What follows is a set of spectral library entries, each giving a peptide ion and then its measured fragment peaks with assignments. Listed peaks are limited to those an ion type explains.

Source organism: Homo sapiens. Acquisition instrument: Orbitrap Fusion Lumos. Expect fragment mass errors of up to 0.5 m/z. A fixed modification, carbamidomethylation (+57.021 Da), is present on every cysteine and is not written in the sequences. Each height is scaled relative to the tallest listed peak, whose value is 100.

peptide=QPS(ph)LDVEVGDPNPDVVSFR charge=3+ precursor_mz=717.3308
120.02 24 imm F
175.07 20 y1
391.24 21 y3-H2O
409.30 22 y3
410.27 38 y7++
506.28 24 b4
508.33 24 y4
607.43 26 y5
819.49 100 y7
849.51 16 b7
933.43 18 y8
1030.68 33 y9
P(correct): 0.99

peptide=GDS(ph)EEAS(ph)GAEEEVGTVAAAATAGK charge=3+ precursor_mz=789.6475
204.22 11 y2
275.13 14 y3
371.14 23 b4-H3PO4
376.21 23 y4
447.39 17 y5 or b8++
518.32 30 y6
571.21 23 b6-H3PO4
589.44 53 y7
590.41 24 y7 isotope
660.36 100 y8
661.38 55 y8 isotope
759.47 20 y9
866.31 19 b9-H3PO4
917.50 50 y11
1016.59 15 y12
1124.42 13 b11-H3PO4
P(correct): 0.99

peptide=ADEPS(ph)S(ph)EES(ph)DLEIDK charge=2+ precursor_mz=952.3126
129.19 28 y1-H2O
147.07 32 y1
159.16 13 a2
187.10 54 b2
244.17 23 y2-H2O
262.17 100 y2
316.20 22 b3
375.28 65 y3
486.30 17 y4-H2O
504.28 64 y4
617.44 42 y5
732.50 18 y6
745.83 81 y12-H3PO4++
794.96 26 y12++
801.44 26 y7-H3PO4
899.44 14 y7
903.47 17 parent-H3PO4++
930.56 34 y8-H3PO4
P(correct): 0.99

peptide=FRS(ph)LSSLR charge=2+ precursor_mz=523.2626
175.20 9 y1
304.27 3 b2
373.26 4 b3-H3PO4
375.33 3 y3
462.33 4 y4
474.48 100 parent-H3PO4++
514.13 9 parent-H2O++
575.37 4 y5
644.40 5 y6-H3PO4
P(correct): 0.98